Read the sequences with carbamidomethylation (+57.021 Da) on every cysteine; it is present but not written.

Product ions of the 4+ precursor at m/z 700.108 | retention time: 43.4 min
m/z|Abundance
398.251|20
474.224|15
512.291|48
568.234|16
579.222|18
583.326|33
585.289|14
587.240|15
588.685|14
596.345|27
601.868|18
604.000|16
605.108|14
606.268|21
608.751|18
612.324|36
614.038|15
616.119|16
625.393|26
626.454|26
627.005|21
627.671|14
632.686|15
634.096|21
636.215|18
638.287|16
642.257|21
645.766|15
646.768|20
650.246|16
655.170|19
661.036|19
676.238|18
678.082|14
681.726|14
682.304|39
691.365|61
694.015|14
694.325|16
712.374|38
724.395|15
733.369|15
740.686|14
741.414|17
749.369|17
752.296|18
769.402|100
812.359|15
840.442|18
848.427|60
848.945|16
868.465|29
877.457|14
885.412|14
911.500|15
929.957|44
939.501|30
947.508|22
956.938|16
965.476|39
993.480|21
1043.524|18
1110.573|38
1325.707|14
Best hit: RLQNAEGVAYNQETIYVVHHGAGATV
P(correct): 90%
Modifications: none; Chemical formula: C122H189N37O39; Calculated monoisotopic mass: 2796.3943 Da; Matched intensity: 40%; Stretches of unproven order: R1-Q3, Y10-T14, H19-V26
Peak annotations: 749.37 = y8, 848.43 = y9, 947.51 = y10, 1110.57 = y11, 612.32 = y12++, 929.96 = y17++, 965.48 = y18++, 1043.52 = y20++, 398.25 = b3, 512.29 = b4, 583.33 = b5, 712.37 = b6, 769.40 = b7, 868.47 = b8, 939.50 = b9, 911.50 = a9

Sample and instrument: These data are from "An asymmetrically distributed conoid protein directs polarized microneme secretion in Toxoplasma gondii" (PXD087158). The material is from Toxoplasma gondii ME49. Conditions of this sample: extract: streptavidin enrichment of biotinylated proteins, in-gel tryptic digest. Proteins were subjected to digestion with trypsin.